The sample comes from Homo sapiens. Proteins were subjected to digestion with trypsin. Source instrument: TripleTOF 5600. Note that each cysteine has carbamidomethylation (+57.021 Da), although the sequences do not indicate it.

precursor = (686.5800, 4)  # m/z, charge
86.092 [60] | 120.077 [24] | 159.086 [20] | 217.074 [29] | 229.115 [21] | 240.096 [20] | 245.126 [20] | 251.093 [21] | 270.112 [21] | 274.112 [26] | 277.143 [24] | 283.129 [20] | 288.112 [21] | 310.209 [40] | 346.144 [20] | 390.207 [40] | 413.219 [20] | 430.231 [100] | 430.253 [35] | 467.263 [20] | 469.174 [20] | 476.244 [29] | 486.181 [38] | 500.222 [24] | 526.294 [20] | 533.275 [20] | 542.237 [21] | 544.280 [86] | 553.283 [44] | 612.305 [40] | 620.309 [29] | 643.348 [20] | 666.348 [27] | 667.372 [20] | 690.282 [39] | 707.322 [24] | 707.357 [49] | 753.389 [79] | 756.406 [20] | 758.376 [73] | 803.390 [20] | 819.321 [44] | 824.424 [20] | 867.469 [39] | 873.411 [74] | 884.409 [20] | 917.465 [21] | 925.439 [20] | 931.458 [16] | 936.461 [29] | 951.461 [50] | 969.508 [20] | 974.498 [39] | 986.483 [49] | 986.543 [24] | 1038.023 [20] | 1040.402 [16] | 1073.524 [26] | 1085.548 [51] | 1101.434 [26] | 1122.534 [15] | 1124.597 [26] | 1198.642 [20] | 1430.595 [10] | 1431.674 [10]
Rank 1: SEASEWEPNAISFPLVLDDVNPSAR (strong, 90%)
Mods: none
Molecular formula: C121H183N31O42
Error: -8.3 ppm
Explained intensity: 37%
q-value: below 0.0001
From protein: Discoidin domain-containing receptor 2 (DDR2, Q16832)
Location: 308-332
Taxon: Homo sapiens
Neutral mass: 2742.291 Da
Residues whose order the peaks leave open: S1-W6, P8-A10, I11-P14, P22-R25
What each peak is:
* 430.231 = y4
* 544.280 = y5 +N
* 643.348 = y6 +V
* 758.376 = y7 +D
* 873.411 = y8 +D
* 986.483 = y9 +L
* 1085.548 = y10 +V
* 1198.642 = y11 +L
* 690.282 = b6
* 819.321 = b7 +E
* 1101.434 = b10 +PNA
* 413.219 = y4-NH3
* 756.406 = y14-H2O²⁺
* 270.112 = b3-H2O
* 486.181 = b5-H2O
* 1430.595 = b13-H2O
* 310.209 = internal PLV
* 120.077 = Imm-F